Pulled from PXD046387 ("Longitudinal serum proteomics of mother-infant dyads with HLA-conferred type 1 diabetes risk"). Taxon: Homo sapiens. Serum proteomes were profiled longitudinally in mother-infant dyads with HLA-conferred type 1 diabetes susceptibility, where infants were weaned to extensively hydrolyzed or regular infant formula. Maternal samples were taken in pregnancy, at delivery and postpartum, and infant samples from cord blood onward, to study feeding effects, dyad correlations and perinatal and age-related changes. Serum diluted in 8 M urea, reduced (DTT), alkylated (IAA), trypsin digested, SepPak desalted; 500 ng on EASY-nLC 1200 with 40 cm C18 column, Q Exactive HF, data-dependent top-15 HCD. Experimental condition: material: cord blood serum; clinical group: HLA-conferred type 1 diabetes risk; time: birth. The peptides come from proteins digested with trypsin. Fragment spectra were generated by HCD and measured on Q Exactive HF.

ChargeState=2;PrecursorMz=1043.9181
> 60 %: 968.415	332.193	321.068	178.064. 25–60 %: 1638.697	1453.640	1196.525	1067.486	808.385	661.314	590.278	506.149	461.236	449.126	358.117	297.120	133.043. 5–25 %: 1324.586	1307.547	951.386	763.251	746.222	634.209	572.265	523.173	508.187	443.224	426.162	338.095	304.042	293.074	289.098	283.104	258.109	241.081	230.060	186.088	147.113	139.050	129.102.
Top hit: C(+57.02)C(+57.02)QGQEQEVC(+57.02)FAEEGQK [almost certain]
PTMs: carbamidomethylation on C1, carbamidomethylation on C2 and carbamidomethylation on C10 | Molecular formula: C82H127N25O33S3 | Monoisotopic mass: 2085.8190 Da | Error: +1.3 ppm | Matched intensity: 77% | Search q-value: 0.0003
What each peak is:
y1-H2O 129.102
a1 133.043
y1 147.113
internal-QG 186.088
internal-QE 258.109
internal-C(+57.02)Q 289.098
a2 293.074
b2 321.068
y3 332.193
y4-H2O 443.224
b3 449.126
y4 461.236
b4 506.149
internal-C(+57.02)FAE 508.187
y5-H2O 572.265
y5 590.278
b5 634.209
y6 661.314
b6-NH3 746.222
b6 763.251
y7 808.385
y8-NH3 951.386
y8 968.415
y9 1067.486
y10 1196.525
y11-NH3 1307.547
y11 1324.586
y12 1453.640
y14 1638.697